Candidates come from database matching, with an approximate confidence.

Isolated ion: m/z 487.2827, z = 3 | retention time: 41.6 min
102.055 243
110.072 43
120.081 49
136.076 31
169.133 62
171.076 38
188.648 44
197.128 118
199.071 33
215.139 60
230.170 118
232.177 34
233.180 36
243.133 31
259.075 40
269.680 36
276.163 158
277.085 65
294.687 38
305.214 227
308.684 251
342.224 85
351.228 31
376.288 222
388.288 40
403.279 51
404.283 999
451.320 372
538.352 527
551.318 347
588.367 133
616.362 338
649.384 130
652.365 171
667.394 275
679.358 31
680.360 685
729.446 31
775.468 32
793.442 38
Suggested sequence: [+304.2071]-VM[+15.9949]ELESK[+304.2071] (confidence 99%)
PTMs: a TMTpro tag on the N-terminus, oxidation on M2 and a TMTpro tag on K7 | Formula: C51[13C]14H112N10[15N]4O20S | Calculated mass: 1458.8249 Da | Backbone bonds with an ion: 6 of 6 | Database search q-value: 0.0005 | Organism: Homo sapiens
Peak assignments: immonium E (102.055), int(EL-CO) (215.139), int(EL) (243.133), int(M[+15.9949]E-H2O) (259.075), y2++ (269.680), int(M[+15.9949]E) (277.085), tag ion (305.214), a1 (376.288), b1 (404.283), y1 (451.320), y2 (538.352), b2 (551.318), b3-CH4SO (616.362), y3-H2O (649.384), a3 (652.365), y3 (667.394), b3 (680.360), b4-CH4SO (729.446), b4 (793.442)

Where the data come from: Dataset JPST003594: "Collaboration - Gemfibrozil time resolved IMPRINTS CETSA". The material is from Homo sapiens. Experimental condition: strain: PC3; fraction: 8. Protein digestion was performed with trypsin. Measured on Q Exactive (HCD).